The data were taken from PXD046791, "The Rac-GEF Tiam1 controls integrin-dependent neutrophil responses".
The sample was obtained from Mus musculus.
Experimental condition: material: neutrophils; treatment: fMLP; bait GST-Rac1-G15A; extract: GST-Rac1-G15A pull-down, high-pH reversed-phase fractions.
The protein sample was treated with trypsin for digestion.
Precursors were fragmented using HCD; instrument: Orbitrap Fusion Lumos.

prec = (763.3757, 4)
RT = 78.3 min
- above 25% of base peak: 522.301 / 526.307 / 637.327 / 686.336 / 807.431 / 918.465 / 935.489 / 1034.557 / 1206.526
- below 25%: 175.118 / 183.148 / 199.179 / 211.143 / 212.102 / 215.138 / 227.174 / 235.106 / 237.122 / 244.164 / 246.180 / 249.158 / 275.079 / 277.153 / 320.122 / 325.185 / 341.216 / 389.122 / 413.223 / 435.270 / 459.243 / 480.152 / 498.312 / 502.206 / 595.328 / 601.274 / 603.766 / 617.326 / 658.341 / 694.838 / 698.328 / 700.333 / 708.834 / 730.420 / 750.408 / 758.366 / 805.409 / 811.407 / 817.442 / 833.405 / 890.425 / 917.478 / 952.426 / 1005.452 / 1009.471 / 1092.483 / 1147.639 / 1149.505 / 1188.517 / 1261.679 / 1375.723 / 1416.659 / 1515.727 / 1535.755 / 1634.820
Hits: {"RQAGIC(cam)FGDSGGPLVC(cam)NNLVQGIDSFIR": "99%"}
Theoretical neutral mass: 3049.4862 Da | Precursor error: -4.1 ppm | Share of listed intensity explained: 87% | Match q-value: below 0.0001
Marked peaks:
175.118  y1
183.148  PL-CO internal
211.143  PL internal
212.102  GGP internal
235.106  SF internal
275.079  C(cam)N internal
320.122  FGD internal
325.185  GGPL internal
341.216  LVQ internal
389.122  C(cam)NN internal
413.223  b4
435.270  y3
459.243  y8-H2O++
480.152  C(cam)FGD internal
498.312  a5
502.206  C(cam)NNL internal
522.301  y4
526.307  b5
603.766  b12++
637.327  y5
658.341  a6
686.336  b6
698.328  PLVC(cam)NN internal
708.834  b14++
750.408  y6
758.366  b15++
805.409  a7
807.431  y7
833.405  b7
890.425  b8
917.478  y8-H2O
918.465  y8-NH3
935.489  y8
952.426  b18++
1005.452  b9
1034.557  y9
1092.483  b10
1147.639  y10
1149.505  b11
1188.517  b12-H2O
1206.526  b12
1261.679  y11
1375.723  y12
1416.659  b14
1515.727  b15
1535.755  y13
1634.820  y14